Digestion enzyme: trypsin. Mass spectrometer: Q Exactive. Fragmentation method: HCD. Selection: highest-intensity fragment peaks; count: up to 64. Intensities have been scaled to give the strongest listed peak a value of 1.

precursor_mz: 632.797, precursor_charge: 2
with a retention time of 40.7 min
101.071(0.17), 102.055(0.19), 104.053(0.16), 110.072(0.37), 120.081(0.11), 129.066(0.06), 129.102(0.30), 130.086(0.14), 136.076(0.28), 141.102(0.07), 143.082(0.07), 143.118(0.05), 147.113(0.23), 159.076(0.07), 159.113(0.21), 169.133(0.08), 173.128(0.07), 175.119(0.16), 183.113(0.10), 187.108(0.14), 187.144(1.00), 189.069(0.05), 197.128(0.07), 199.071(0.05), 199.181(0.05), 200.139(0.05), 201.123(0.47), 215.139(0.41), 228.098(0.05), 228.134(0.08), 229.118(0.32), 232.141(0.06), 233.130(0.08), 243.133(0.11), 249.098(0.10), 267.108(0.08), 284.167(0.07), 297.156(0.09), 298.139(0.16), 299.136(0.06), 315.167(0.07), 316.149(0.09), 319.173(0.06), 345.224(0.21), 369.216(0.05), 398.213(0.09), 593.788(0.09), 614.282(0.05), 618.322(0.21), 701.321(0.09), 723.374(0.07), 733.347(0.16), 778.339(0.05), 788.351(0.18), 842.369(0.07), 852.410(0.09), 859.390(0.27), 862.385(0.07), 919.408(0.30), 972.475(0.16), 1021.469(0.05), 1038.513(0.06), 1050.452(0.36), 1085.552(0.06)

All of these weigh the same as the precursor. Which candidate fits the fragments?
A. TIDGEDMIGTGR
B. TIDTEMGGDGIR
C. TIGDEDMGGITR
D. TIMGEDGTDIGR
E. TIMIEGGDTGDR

Option D. b and y ions matched to peaks: 4 for A, 4 for B, 3 for C, 9 for D and 4 for E.

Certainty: 99%
Annotation:
a(2)	187.14
b(2)	215.14
y(10)	1050.45
y(9)	919.41
y(3)	345.22
y(6)	618.32
imm. E	102.06
imm. M	104.05
y(1)	175.12
y(7)	733.35
y(8)	862.39
b(2)-H2O	197.13
y(2)	232.14